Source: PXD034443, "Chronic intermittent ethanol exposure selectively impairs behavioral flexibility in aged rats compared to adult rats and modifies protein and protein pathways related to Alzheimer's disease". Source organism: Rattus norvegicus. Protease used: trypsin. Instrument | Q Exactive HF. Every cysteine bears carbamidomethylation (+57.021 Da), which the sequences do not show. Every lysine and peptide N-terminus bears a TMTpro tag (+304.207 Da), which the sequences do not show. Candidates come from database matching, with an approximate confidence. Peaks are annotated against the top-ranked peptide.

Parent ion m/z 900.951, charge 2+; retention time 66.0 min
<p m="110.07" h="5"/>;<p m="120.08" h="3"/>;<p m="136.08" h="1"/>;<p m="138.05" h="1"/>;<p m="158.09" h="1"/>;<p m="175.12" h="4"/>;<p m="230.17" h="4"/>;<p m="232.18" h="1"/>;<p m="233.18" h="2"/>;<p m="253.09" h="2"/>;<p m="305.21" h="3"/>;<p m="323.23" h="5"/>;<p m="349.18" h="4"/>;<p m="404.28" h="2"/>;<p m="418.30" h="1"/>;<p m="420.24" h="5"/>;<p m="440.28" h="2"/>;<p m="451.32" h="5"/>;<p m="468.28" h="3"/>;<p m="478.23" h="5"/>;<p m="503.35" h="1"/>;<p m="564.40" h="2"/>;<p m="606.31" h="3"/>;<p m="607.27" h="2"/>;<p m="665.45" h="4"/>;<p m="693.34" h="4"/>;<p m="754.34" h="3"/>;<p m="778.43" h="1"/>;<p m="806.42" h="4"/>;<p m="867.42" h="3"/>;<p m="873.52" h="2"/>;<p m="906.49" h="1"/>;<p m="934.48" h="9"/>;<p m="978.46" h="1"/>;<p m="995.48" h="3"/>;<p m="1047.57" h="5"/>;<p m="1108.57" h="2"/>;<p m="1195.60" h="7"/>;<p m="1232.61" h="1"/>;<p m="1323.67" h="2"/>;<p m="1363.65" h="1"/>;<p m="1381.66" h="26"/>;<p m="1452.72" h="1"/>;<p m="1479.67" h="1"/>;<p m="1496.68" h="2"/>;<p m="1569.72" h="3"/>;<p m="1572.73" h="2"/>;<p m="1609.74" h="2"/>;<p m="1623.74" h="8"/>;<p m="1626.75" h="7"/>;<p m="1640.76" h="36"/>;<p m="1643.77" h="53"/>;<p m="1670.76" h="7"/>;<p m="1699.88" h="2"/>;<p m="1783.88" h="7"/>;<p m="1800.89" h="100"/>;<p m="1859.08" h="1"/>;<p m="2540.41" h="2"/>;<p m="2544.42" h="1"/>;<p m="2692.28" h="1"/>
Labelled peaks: {"175.12": "y1 +R", "349.18": "y3 +SS", "478.23": "y4 +E", "607.27": "y5 +E", "754.34": "y6 +F", "867.42": "y7 +L", "995.48": "y8 +Q", "1108.57": "y9 +L", "1195.60": "y10 +S", "1381.66": "y12 +GE", "420.24": "b1 +D", "606.31": "b3 +GE", "693.34": "b4 +S", "806.42": "b5 +L", "934.48": "b6 +Q", "1047.57": "b7 +L", "1323.67": "b9 +FE", "1452.72": "b10 +E", "158.09": "y1-NH3", "978.46": "y8-NH3", "1363.65": "y12-H2O", "778.43": "a5", "906.49": "a6", "1800.89": "prec", "120.08": "imm F", "305.21": "tag ion"}
Best hit: DGESLQLFEESSR
Certainty: 0.99
Monoisotopic mass: 1799.8862 Da
Backbone bonds with an ion: 10 of 12
Protein's organism: Rattus norvegicus
Measured neutral mass: 1799.887 Da
Stretches of unproven order: G2-E3